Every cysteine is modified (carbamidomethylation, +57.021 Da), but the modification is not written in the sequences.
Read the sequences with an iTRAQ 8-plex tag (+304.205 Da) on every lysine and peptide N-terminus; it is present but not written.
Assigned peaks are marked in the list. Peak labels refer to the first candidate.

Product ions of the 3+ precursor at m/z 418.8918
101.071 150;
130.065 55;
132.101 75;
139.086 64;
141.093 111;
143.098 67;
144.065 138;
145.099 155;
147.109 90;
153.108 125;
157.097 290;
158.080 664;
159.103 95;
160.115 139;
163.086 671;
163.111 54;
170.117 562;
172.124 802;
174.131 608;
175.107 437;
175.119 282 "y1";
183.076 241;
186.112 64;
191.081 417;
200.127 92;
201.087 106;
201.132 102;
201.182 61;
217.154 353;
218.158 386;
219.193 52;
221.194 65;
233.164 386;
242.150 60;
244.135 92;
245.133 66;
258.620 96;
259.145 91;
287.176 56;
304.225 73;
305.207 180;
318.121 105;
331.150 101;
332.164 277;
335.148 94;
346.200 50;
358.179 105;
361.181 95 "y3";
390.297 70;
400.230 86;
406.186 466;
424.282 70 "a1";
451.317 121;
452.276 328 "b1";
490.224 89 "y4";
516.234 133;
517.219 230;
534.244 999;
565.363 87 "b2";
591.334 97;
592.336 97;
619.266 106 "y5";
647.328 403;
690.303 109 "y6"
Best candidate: FLAEEADR (90%)
Chemical formula: C48[13C]7H87N14[15N]O18 | Calculated monoisotopic mass: 1253.6559 Da | Mass error: -1.8 ppm | Share of listed intensity explained: 9% | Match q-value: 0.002 | Measured neutral mass: 1253.654 Da

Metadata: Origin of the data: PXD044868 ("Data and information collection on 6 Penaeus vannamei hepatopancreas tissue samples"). Origin (species): Penaeus vannamei. Sample details: material: hepatopancreas; treatment: white spot syndrome virus infection; time: 12 h post infection. enzyme=trypsin. Data acquired on Q Exactive HF.